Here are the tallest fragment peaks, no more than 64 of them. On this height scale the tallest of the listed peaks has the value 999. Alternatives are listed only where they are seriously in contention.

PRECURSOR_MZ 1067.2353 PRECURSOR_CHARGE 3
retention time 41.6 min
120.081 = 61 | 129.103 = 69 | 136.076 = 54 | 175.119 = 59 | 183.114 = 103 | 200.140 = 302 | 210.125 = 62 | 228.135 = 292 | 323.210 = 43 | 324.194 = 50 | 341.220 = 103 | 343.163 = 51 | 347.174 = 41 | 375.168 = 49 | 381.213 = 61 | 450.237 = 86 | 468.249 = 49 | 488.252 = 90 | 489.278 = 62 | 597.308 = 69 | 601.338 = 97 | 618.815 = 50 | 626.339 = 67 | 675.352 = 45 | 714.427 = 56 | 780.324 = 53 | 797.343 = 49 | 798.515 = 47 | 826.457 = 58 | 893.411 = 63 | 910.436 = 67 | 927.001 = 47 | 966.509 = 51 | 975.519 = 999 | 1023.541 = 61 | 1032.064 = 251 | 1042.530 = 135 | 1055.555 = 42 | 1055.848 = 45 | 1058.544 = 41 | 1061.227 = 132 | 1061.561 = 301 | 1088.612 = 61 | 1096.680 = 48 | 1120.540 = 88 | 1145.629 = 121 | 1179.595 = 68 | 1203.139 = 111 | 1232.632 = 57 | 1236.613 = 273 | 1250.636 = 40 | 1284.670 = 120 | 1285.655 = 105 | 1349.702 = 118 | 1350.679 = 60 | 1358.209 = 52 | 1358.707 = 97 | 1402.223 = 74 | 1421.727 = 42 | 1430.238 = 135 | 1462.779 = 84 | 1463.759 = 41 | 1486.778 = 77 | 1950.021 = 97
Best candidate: QVIGSFYDNLLPGGYLLIGHSESLHNISR
How sure: very high
Runners-up: none found
PTMs: none
Elemental formula: C145H223N39O43
Monoisotopic mass: 3198.6462 Da
Explained intensity: 84%
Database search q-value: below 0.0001
Source protein: protein-glutamate O-methyltransferase (cheR-2, Q72AC1)
Taxon: Nitratidesulfovibrio vulgaris
Precursor neutral mass: 3198.684 Da
Order taken from the database: Q1-V2, G4-S5, G13-L16, S21-E22, S23-L24, N26-S28
Interpreted peaks:
ion	m/z
imm. F	120.081
imm. Y	136.076
y1	175.119
a2	200.140
b2-H2O	210.125
b2	228.135
b3-H2O	323.210
b3-NH3	324.194
b3	341.220
int DNL	343.163
int PGGY	375.168
b4-NH3	381.213
b5-NH3	468.249
int PGGYL	488.252
y4	489.278
int PGGYLL	601.338
y11^2	618.815
y5	626.339
y12^2	675.352
y7	826.457
b8-NH3	893.411
b8	910.436
y17^2	927.001
y18-H2O^2	966.509
y18^2	975.519
y19-NH3^2	1023.541
y19^2	1032.064
y9	1042.530
prec-H2O^3	1061.227
prec-NH3^3	1061.561
y20^2	1088.612
b10-NH3	1120.540
y21^2	1145.629
y10	1179.595
y22^2	1203.139
b11-H2O	1232.632
y11	1236.613
b11	1250.636
y23^2	1284.670
y12	1349.702
y24^2	1358.209
y24^2 iso1	1358.707
y26-NH3^2	1421.727
y26^2	1430.238
y13	1462.779
y27^2	1486.778
y18	1950.021

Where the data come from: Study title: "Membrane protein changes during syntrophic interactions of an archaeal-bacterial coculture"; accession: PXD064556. Species in the dataset: Nitratidesulfovibrio vulgaris str. Hildenborough and Methanococcus maripaludis S2. Conditions of this sample: material: whole cells; medium: CCMA medium, anaerobic, 37 °C; time: stationary phase. The protein sample was treated with trypsin for digestion. Instrument: Orbitrap Exploris 480, HCD.